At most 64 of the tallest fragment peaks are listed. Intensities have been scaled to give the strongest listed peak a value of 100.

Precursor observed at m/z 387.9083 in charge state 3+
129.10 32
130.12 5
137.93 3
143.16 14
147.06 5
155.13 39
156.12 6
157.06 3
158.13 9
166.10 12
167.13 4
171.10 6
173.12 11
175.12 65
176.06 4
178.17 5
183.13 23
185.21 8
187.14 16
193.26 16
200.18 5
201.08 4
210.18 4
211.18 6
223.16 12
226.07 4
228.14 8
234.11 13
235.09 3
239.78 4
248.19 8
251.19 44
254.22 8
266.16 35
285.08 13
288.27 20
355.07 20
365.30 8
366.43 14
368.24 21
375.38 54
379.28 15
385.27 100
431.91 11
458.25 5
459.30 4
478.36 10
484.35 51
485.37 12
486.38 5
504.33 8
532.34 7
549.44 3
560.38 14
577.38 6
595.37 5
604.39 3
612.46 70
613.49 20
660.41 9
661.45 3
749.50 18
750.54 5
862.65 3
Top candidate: EAVLHKVPLR
Probability correct: 0.99
Chemical formula: C53H92N16O13; Mass error: +0.1 ppm; Neutral mass: 1160.703 Da; Stretches of unproven order: E1-V3
Peaks accounted for:
129.10 32 (unknown)
130.12 5 (unknown)
137.93 3 (unknown)
143.16 14 (unknown)
147.06 5 (unknown)
155.13 39 (unknown)
156.12 6 (unknown)
157.06 3 (unknown)
158.13 9 (y1-NH3)
166.10 12 (unknown)
167.13 4 (unknown)
171.10 6 (unknown)
173.12 11 (a2)
175.12 65 (y1)
176.06 4 (unknown)
178.17 5 (unknown)
183.13 23 (b2-H2O)
185.21 8 (unknown)
187.14 16 (unknown)
193.26 16 (y3²⁺)
200.18 5 (unknown)
201.08 4 (unknown)
210.18 4 (unknown)
211.18 6 (unknown)
223.16 12 (unknown)
226.07 4 (unknown)
228.14 8 (unknown)
234.11 13 (unknown)
235.09 3 (unknown)
239.78 4 (unknown)
248.19 8 (unknown)
251.19 44 (unknown)
254.22 8 (unknown)
266.16 35 (unknown)
285.08 13 (unknown)
288.27 20 (y2)
355.07 20 (unknown)
365.30 8 (unknown)
366.43 14 (unknown)
368.24 21 (y3-NH3)
375.38 54 (y6²⁺)
379.28 15 (unknown)
385.27 100 (y3)
431.91 11 (y7²⁺)
458.25 5 (unknown)
459.30 4 (unknown)
478.36 10 (unknown)
484.35 51 (y4)
485.37 12 (y4 isotope)
486.38 5 (unknown)
504.33 8 (unknown)
532.34 7 (b5-H2O)
549.44 3 (unknown)
560.38 14 (unknown)
577.38 6 (unknown)
595.37 5 (y5-NH3)
604.39 3 (unknown)
612.46 70 (y5)
613.49 20 (y5 isotope)
660.41 9 (b6-H2O)
661.45 3 (b6-H2O isotope)
749.50 18 (y6)
750.54 5 (y6 isotope)
862.65 3 (y7)

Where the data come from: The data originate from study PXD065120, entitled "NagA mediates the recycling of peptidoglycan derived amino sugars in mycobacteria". The sample is from Mycolicibacterium smegmatis. Sample details: material: whole cells; medium: Middlebrook 7H9; time: mid-exponential phase (OD600 0.8); genotype: wild type. Digestion was done with trypsin. Data acquired on Orbitrap Fusion. Fragment m/z values are accurate only to about 0.5.